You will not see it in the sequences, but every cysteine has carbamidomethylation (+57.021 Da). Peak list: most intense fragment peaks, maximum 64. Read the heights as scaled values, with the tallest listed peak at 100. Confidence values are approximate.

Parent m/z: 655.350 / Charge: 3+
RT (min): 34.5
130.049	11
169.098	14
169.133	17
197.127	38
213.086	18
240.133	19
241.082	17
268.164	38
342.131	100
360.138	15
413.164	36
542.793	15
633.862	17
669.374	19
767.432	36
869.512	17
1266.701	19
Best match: (+42.01)-SETAPVAPAASAPAEKTPVK
Probability correct: 0.90
Explained intensity: 93%; Observed mass: 1963.028 Da; Residues whose order the peaks leave open: E2-T3, P5-V6, P8-A12, P13-K20
Annotation: 130.049 -> b1, 169.098 -> int AP, 169.133 -> int PV-CO, 197.127 -> int PV, 240.133 -> int APA, 241.082 -> b2-H2O, 268.164 -> int APV, 342.131 -> b3-H2O, 360.138 -> b3, 413.164 -> b4-H2O, 633.862 -> y13 2+, 669.374 -> y14 2+, 767.432 -> y16 2+, 869.512 -> y8, 1266.701 -> y13

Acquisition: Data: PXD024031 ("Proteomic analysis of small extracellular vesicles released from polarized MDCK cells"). The origin of the sample is Canis lupus familiaris. Recorded for this sample: strain: MDCK; material: small extracellular vesicles (100,000 g pellet) from conditioned medium; medium: culture medium without fetal bovine serum. Protease used: trypsin. The peptides were measured on Q Exactive.